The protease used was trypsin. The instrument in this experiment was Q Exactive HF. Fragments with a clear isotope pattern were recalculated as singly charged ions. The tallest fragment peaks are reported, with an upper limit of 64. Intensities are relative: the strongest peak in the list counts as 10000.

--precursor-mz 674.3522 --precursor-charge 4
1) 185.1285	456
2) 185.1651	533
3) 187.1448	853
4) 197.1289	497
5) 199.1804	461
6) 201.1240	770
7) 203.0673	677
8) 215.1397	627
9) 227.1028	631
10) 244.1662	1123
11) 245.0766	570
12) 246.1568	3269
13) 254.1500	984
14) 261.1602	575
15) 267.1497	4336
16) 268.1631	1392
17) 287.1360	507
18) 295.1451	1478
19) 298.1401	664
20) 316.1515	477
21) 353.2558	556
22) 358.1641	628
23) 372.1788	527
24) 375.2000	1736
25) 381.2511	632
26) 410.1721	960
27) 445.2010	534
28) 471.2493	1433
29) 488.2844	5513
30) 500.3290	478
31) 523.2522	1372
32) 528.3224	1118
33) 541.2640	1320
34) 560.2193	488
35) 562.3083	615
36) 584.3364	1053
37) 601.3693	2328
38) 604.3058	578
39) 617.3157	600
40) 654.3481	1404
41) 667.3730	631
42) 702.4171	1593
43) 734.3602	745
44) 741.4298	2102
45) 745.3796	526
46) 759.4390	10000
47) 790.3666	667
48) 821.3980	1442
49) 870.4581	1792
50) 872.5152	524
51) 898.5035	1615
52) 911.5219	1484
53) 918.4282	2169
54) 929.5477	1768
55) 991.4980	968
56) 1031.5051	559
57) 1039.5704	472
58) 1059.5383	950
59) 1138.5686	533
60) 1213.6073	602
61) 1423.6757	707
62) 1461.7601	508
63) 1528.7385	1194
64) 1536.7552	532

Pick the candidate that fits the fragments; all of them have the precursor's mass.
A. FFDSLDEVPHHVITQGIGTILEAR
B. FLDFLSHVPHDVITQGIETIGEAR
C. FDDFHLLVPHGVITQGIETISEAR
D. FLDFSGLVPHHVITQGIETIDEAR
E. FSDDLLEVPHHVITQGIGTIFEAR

A - FFDSLDEVPHHVITQGIGTILEAR. b and y ions matched: 12 for A, 4 for B, 2 for C, 4 for D and 2 for E.

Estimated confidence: 99%
Fragment annotation:
  759.4390 y7
  488.2844 y4
  267.1497 a2
  246.1568 y2
  601.3693 y5
  741.4298 y7-H2O
  929.5477 y9
  375.2000 y3
  702.4171 y6
  295.1451 b2
  471.2493 VPHH internal
  584.3364 y5-NH3
  410.1721 b3
  187.1448 IT-CO internal
  201.1240 SL internal
  1423.6757 b12
  203.0673 DS internal
  298.1401 DSL-H2O internal
  358.1641 LDE internal
  215.1397 IT internal
  245.0766 DE internal
  1536.7552 b13
  372.1788 PHH internal
  872.5152 y8
  287.1360 TQG internal
  197.1289 VP internal
  316.1515 DSL internal